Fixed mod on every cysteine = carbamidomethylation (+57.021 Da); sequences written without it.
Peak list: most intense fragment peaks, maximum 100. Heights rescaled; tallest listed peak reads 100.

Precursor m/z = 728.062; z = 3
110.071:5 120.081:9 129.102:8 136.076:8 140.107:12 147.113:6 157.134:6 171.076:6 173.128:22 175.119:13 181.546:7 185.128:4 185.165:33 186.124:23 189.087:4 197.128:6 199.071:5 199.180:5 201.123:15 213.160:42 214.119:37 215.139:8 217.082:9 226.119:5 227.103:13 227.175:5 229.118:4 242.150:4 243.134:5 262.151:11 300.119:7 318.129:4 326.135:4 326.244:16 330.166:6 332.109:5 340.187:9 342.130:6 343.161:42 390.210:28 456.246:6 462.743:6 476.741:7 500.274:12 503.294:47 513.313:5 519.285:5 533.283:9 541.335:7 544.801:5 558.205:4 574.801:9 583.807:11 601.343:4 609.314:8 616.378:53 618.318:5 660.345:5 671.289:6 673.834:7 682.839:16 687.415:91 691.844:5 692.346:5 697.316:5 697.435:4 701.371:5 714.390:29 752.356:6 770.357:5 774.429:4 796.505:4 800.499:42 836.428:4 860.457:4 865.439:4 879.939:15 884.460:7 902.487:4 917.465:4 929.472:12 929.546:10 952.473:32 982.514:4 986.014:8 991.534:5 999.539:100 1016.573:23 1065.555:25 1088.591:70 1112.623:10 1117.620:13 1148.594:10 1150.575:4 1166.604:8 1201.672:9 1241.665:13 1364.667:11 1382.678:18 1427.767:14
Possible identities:
#1 SLETEHK(+56.03)ALTSEIALLQSR, probability 0.90
Formula: C94H160N26O33 | Theoretical neutral mass: 2181.1641 Da | Share of listed intensity explained: 56% | Cleavages seen: 14 of 18 | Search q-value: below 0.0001 | Protein match: Dolichyl-diphosphooligosaccharide--protein glycosyltransferase subunit 1 (RPN1, P04843) | Protein positions: 518-536 | Observed mass: 2181.164 Da
Annotated peaks: y1 (175.119); y2 (262.151); y3 (390.210); y4 (503.294); y5 (616.378); y6 (687.415); y7 (800.499); y8 (929.546); y9 (1016.573); y10 (1117.620); y17(2+) (991.534); b2 (201.123); b3 (330.166); b6 (697.316); b8 (952.473); b8(2+) (476.741); b9 (1065.555); b9(2+) (533.283); b10 (1166.604); b10(2+) (583.807); b12 (1382.678); b12(2+) (691.844); y9-NH3 (999.539); y9-NH3(2+) (500.274); b10-H2O (1148.594); b10-H2O(2+) (574.801); b11-H2O(2+) (618.318); b12-H2O (1364.667); b12-H2O(2+) (682.839); a2 (173.128); internal AL-CO (157.134); internal TS-H2O (171.076); internal AL (185.128); internal TS (189.087); internal LT-H2O (197.128); internal SE-H2O (199.071); internal LL-CO (199.180); internal LT (215.139); internal SE (217.082); internal LL (227.175); internal LQ (242.150); internal LE (243.134); internal TSE-H2O (300.119); internal TSE (318.129); immonium H (110.071); b12(2+)+i (692.346)

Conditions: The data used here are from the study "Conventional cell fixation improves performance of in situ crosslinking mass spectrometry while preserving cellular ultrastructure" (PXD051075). Species in the dataset: Escherichia coli and Homo sapiens. Sample conditions: strain: A549; material: cells; treatment: no fixation; dose: 1 mM labeling reagent; time: 30 min labeling; medium: Ham's F-12K with 10% FBS. Cleaved with trypsin. The instrument was Orbitrap Eclipse, and the fragmentation method was HCD.